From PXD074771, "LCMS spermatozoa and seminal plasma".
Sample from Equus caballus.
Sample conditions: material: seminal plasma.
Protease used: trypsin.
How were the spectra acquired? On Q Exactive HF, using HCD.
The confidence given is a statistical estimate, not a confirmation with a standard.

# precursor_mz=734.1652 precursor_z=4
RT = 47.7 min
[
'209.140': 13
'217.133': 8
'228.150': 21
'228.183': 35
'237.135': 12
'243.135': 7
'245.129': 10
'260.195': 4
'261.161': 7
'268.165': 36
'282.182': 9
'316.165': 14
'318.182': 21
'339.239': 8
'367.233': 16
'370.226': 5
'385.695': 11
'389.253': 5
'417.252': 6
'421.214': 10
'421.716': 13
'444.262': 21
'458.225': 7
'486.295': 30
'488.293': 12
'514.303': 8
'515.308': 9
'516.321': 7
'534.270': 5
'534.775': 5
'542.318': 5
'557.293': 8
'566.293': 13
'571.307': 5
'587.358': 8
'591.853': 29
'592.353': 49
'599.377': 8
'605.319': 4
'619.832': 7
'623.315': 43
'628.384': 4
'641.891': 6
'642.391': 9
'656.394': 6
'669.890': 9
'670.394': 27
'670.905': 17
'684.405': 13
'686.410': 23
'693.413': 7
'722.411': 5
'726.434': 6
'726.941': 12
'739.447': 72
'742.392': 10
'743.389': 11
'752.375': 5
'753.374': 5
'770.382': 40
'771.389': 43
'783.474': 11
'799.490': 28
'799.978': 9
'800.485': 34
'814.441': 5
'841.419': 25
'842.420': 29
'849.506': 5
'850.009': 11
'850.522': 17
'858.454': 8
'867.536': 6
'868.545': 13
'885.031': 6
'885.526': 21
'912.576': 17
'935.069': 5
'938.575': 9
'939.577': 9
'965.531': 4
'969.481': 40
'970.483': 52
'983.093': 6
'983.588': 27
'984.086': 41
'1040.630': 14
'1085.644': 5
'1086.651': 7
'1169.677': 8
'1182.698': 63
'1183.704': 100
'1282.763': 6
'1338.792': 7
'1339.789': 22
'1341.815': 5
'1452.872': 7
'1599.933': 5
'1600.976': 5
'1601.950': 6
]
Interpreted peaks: 642.391 (y6), 739.447 (y7 +P), 370.226 (y7++), 867.536 (y8 +K), 938.575 (y9 +A), 1085.644 (y10 +F), 1182.698 (y11 +P), 591.853 (y11++), 1338.792 (y13 +GV), 669.890 (y13++), 726.434 (y14++ +L), 799.978 (y15++ +F), 849.506 (y16++ +V), 885.031 (y17++ +A), 983.093 (y19++ +PV), 237.135 (b2 +HV), 566.293 (b5 +SLE), 623.315 (b6 +G), 770.382 (b7 +F), 385.695 (b7++), 841.419 (b8 +A), 421.214 (b8++), 969.481 (b9 +Q), 722.411 (y7-NH3), 850.522 (y8-NH3), 752.375 (b7-H2O), 209.140 (a2), 742.392 (a7), 268.165 (int PVA), 316.165 (int PFA), 318.182 (int AVF), 367.233 (int PVAV), 417.252 (int VAVF), 444.262 (int PFAK), 514.303 (int PVAVF), 939.577 (y9 13C), 1086.651 (y10 13C)
First choice: HVSLEGFAQPVAVFLGVPFAKPPLGSLR [almost certain, 99%]
PTMs: none | Formula: C140H217N35O34 | Monoisotopic mass: 2932.6327 Da | Precursor mass error: -0.3 ppm | Intensity explained: 40% | Bonds covered: 17 of 27 | Stretches of unproven order: H1-V2, S3-E5, P10-V11, G16-V17, P23-R28